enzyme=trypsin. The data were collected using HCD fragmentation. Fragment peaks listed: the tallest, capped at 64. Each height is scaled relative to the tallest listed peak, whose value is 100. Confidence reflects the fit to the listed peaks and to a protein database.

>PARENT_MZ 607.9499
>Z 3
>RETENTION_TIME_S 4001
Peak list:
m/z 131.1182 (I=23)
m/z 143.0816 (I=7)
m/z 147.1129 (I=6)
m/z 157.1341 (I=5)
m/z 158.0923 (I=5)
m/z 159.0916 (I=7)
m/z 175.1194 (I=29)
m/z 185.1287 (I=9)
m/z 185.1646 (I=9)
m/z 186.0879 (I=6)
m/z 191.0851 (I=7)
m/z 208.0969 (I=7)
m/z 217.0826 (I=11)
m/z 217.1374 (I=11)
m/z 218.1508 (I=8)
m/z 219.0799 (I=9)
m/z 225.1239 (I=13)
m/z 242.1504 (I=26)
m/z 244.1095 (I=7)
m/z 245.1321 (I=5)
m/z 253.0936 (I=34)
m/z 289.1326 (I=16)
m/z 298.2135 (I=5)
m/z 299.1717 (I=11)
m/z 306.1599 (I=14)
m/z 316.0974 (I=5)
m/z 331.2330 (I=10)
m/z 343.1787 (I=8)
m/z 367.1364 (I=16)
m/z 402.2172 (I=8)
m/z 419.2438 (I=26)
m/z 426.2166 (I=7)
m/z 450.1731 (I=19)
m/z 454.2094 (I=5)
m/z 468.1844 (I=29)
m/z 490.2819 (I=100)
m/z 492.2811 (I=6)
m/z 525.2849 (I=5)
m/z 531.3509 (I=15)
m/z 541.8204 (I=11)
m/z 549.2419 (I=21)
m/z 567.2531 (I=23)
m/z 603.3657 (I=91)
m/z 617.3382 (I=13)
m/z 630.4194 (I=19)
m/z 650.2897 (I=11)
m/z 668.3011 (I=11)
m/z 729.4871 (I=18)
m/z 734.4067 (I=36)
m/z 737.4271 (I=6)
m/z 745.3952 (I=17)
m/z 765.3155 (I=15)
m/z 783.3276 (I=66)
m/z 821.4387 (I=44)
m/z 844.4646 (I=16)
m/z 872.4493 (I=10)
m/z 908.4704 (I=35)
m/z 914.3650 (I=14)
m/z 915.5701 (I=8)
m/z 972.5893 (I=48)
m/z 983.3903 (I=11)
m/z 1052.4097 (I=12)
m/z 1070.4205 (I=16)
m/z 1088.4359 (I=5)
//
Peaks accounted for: 490.2819 (y4); 603.3657 (y5); 783.3276 (b7); 821.4387 (y7); 734.4067 (y6); 908.4704 (y8); 253.0936 (b2); 175.1194 (y1); 468.1844 (b4); 419.2438 (y3); 567.2531 (b5); 549.2419 (b5-18); 450.1731 (b4-18); 1070.4205 (b10-18); 367.1364 (b3); 289.1326 (y2-17); 765.3155 (b7-18); 306.1599 (y2); 914.3650 (b8); 983.3903 (b9-18); 217.0826 (int TD); 668.3011 (b6); 650.2897 (b6-18); 217.1374 (int MI-28); 219.0799 (int MS); 185.1287 (int IA); 402.2172 (y3-17); 191.0851 (int MS-28); 158.0923 (y1-17); 245.1321 (int MI); 1088.4359 (b10); 157.1341 (int IA-28); 298.2135 (int IAL)
Best match: DHNTVTDMSSMIALMR
P(correct): 99%
Mods: none; Formula: C73H124N22O26S3; Theoretical neutral mass: 1820.8219 Da; Mass error: +3.3 ppm; Cleavages seen: 14 of 15; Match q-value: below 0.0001; Precursor neutral mass: 1820.828 Da; Order not fixed by the main ion series: D1-H2
Another precursor seems to contribute: IQGWVVSLLAK, 2+, precursor 607.37. Ions: 147.1129 (y1); 218.1508 (y2); 242.1504 (b2); 299.1717 (b3); 331.2330 (y3); 531.3509 (y5); 630.4194 (y6); 729.4871 (y7); 915.5701 (y8); 972.5893 (y9)